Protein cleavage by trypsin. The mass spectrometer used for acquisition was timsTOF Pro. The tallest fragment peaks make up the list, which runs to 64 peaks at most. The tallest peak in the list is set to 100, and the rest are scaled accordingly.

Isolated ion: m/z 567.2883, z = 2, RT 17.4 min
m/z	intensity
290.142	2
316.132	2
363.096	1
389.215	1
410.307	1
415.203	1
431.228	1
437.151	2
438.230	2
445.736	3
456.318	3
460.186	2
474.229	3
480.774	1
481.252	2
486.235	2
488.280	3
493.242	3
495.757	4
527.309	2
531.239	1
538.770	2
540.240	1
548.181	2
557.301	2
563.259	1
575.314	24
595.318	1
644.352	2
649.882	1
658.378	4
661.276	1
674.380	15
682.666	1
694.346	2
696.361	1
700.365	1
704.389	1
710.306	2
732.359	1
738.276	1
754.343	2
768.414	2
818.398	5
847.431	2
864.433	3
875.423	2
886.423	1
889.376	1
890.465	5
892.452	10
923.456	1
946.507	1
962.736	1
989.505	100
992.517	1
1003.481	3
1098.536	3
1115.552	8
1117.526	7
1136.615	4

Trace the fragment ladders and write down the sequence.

The precursor sits at m/z 567.2883 with charge 2+, so the neutral mass is 1132.562 Da.

The y-ion series, read from the C-terminus, with a start of 19.018 (water plus a proton):
y2 290.142: +271.124 = possibly D + R
y3 389.215: +99.073 = V
y4 488.280: +99.065 = V
y5 575.314: +87.034 = S
y6 674.380: +99.066 = V
y? 892.452: +218.072 = possibly A + M(+15.99), or M + S
y? 989.505: +97.053 = P
How far from the last y ion to MH+? 144.06 = possibly G + S

Partial sequence: [144.06]P[218.072]VSVV[271.124].

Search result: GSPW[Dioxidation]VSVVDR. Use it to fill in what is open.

144.06 Da is GS, whose residues add up to 144.053.
218.072 Da is W[Dioxidation], whose residues add up to 218.069.
271.124 Da is DR, whose residues add up to 271.128.
The peptide's calculated mass is 1132.551 Da.

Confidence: 90%
Annotated peaks: 290.14 -> y2 | 389.22 -> y3 | 460.19 -> b4 | 488.28 -> y4 | 538.77 -> y9^2 | 557.30 -> y5-H2O | 575.31 -> y5 | 674.38 -> y6 | 700.37 -> int PW[Dioxidation]VSVV | 875.42 -> y7-NH3 | 892.45 -> y7 | 989.51 -> y8